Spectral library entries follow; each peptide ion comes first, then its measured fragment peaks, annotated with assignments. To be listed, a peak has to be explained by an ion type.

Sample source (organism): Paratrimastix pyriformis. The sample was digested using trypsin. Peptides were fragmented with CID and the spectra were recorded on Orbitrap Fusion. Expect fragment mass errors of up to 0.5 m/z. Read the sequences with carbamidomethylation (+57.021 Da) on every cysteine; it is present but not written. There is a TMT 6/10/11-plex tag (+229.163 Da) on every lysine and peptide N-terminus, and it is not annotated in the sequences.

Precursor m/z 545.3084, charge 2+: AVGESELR
[
158.10 <30> <y1-NH3>;
175.08 <110> <y1>;
271.20 <68> <y2-NH3>;
273.28 <60> <a1>;
288.28 <776> <y2>;
301.30 <103> <b1>;
372.25 <31> <a2>;
400.30 <113> <b2>;
457.38 <55> <b3>;
504.31 <227> <y4>;
536.34 <203> <p-H2O++>;
558.36 <27> <a4>;
586.24 <284> <b4>;
655.33 <24> <b5-H2O>;
673.37 <88> <b5>;
690.30 <110> <y6>;
774.37 <114> <a6>;
784.43 <92> <b6-H2O>;
789.41 <138> <y7>;
802.38 <999> <b6>;
803.46 <44> <b6 iso1>;
915.53 <184> <b7>
]
Confidence: high, 99%

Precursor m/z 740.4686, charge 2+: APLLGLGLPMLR
[
273.29 <200> <a1>;
301.25 <378> <b1>;
499.31 <177> <y4-NH3>;
511.32 <97> <b3>;
516.42 <194> <y4>;
596.45 <54> <a4>;
624.34 <142> <b4>;
686.45 <171> <y6>;
776.75 <51> <b6-H2O>;
794.56 <89> <b6>;
851.55 <167> <b7>;
856.48 <392> <y8>;
936.66 <50> <a8>;
964.67 <226> <b8>;
969.61 <240> <y9>;
1179.83 <999> <y11>;
1305.98 <82> <b11>
]
Confidence: high, 99%

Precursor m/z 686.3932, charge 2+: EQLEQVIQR
[
286.21 <128> <y2-NH3>;
303.31 <58> <y2>;
331.23 <131> <a1>;
359.21 <303> <b1>;
399.27 <79> <y3-NH3>;
416.30 <67> <y3>;
459.23 <48> <a2>;
487.27 <339> <b2>;
515.29 <120> <y4>;
600.31 <259> <b3>;
601.48 <54> <b3 iso1>;
643.33 <466> <y5>;
677.60 <999> <p-H2O++>;
701.41 <84> <a4>;
729.38 <511> <b4>;
772.40 <199> <y6>;
857.46 <571> <b5>;
885.51 <272> <y7>;
956.54 <739> <b6>;
1013.55 <415> <y8>;
1069.63 <454> <b7>
]
Confidence: high, 99%